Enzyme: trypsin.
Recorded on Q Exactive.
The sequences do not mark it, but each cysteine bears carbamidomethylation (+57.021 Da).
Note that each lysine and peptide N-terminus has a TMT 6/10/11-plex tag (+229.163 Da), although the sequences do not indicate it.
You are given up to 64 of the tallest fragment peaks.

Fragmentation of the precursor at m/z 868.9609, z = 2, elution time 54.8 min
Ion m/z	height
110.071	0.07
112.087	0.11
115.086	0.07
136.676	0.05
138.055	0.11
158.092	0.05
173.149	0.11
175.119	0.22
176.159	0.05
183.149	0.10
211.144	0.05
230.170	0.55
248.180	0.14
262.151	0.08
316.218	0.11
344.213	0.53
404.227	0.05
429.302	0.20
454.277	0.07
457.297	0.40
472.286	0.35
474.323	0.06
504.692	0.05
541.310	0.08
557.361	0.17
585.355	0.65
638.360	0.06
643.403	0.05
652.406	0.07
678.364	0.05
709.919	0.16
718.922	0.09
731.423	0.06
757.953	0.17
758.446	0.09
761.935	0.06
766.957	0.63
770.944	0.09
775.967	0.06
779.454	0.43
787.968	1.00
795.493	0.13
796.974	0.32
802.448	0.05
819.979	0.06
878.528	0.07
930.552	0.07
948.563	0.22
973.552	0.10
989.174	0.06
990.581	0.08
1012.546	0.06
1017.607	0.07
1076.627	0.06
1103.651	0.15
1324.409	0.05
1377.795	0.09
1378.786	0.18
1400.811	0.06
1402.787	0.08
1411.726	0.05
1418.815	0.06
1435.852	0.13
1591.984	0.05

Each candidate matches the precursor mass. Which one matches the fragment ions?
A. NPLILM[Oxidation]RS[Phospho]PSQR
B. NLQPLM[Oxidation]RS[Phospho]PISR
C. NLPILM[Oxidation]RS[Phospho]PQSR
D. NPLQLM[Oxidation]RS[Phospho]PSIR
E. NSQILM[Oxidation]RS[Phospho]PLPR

Best fit: B
Series b and y, matched ions: 2 for A, 7 for B, 4 for C, 4 for D and 2 for E.

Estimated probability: 99%
Peak assignments:
b3 585.355
cleaved tag 230.170
b1 344.213
b2 457.297
y4 472.286
y1 175.119
a2 429.302
a3 557.361
b5 795.493
a1 316.218
R-NH3 immonium 112.087
b10-H3PO4 1377.795
y2 262.151
y5-H3PO4 541.310
y4-H2O 454.277
b6-CH4SO 878.528
y1-NH3 158.092